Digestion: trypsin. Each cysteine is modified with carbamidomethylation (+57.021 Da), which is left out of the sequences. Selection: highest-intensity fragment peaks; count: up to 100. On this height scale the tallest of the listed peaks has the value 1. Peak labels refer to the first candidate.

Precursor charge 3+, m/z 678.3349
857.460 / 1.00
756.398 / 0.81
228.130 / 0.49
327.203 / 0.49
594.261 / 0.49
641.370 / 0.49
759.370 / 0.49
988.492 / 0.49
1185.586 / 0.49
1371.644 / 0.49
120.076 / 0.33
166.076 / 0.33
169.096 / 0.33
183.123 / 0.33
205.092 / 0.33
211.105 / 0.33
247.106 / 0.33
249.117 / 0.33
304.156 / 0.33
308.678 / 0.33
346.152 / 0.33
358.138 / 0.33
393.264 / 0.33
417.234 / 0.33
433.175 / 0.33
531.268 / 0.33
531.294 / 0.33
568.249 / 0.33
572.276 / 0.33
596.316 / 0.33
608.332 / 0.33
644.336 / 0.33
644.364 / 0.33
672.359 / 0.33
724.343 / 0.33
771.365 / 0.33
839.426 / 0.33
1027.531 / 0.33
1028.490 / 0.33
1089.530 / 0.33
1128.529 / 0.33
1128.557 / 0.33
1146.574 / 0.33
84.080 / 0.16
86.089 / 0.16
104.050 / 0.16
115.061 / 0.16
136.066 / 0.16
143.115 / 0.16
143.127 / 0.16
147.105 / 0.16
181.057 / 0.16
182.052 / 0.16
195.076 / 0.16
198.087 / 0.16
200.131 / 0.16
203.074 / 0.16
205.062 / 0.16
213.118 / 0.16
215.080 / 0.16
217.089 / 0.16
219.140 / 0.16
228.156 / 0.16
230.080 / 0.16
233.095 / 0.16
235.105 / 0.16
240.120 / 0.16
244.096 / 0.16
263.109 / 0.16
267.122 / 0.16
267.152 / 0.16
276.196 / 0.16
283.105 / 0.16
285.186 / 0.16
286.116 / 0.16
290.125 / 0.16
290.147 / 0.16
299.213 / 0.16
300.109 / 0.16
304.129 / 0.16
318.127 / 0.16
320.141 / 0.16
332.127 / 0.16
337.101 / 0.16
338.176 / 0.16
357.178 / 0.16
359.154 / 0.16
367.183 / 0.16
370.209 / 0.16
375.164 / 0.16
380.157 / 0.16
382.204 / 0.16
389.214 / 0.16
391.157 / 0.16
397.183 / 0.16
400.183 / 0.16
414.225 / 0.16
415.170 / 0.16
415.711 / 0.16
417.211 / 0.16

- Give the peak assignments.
  641.370  y5
756.398  y6
988.492  y8
1089.530  y9
228.130  b2
327.203  b3
531.268  b5
644.336  b6
759.370  b7
839.426  y7-H2O
1128.529  y10-H2O
1371.644  y13-H2O
771.365  y15-H2O(2+)
211.105  b2-NH3
1028.490  b11-NH3
299.213  a3
318.127  internal TDT
357.178  internal GIDA
433.175  internal M[Oxidation]GID
84.080  immonium K-NH3
104.050  immonium M

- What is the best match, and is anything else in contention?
  1. VQVM[Oxidation]GIDAGGTMTDTFFVK (0.99)